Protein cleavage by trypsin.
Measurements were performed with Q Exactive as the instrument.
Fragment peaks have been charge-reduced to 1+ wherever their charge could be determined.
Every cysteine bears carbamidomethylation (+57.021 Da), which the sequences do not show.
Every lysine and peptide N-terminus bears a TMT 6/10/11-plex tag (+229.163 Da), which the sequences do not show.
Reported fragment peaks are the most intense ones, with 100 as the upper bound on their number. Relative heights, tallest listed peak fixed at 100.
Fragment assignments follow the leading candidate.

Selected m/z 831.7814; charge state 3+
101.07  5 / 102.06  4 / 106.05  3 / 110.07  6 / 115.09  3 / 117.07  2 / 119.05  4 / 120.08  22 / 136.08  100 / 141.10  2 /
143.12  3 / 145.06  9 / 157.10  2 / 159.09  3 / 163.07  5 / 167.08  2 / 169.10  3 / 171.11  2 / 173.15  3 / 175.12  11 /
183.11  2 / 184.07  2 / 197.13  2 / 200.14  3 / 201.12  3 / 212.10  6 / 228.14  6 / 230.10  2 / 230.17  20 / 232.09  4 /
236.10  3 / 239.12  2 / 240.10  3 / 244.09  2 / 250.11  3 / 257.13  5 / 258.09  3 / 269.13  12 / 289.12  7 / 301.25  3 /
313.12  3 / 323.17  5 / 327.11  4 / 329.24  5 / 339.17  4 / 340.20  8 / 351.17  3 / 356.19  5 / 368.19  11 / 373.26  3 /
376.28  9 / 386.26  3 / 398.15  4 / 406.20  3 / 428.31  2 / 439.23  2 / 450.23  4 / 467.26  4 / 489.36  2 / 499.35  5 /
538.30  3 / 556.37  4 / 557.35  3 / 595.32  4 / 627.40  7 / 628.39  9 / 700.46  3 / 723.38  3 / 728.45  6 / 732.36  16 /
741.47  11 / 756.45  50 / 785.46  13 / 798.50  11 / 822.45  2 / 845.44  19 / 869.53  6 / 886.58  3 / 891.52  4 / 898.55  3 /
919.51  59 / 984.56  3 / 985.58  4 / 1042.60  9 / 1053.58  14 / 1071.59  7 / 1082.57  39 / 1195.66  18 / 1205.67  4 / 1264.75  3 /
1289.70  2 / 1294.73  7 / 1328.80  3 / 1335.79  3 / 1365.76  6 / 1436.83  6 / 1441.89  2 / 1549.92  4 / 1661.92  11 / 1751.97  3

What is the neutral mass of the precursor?
Multiplying (m/z − 1.00728) by 3 gives a neutral mass of 2492.322 Da.

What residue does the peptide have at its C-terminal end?
S, serine.

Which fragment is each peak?
106.05 is y1, 163.07 is y2, 406.20 is y5, 329.24 is b1, 386.26 is b2, 499.35 is b3, 556.37 is b4, 627.40 is b5, 756.45 is b6, 919.51 is b7, 1082.57 is b8, 1195.66 is b9, 1294.73 is b10, 1365.76 is b11, 145.06 is y2-18, 232.09 is y3-18, 289.12 is y4-18, 301.25 is a1, 891.52 is a7, 141.10 is int. AP-28, 143.12 is int. GI-28, 157.10 is int. GV, 169.10 is int. AP, 171.11 is int. GI, 200.14 is int. VQ-28, 212.10 is int. PN, 228.14 is int. VQ, 257.13 is int. QQ, 269.13 is int. PNG, 356.19 is int. VQQ, 368.19 is int. PNGV, 467.26 is int. PNGVV, 595.32 is int. PNGVVQ, 101.07 is imm(Q), 102.06 is imm(E), 136.08 is imm(Y), 230.17 is tag ion

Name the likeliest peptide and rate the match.
VGIGAEYYLVAPNGVVQQVGSGS
Est. probability: 99%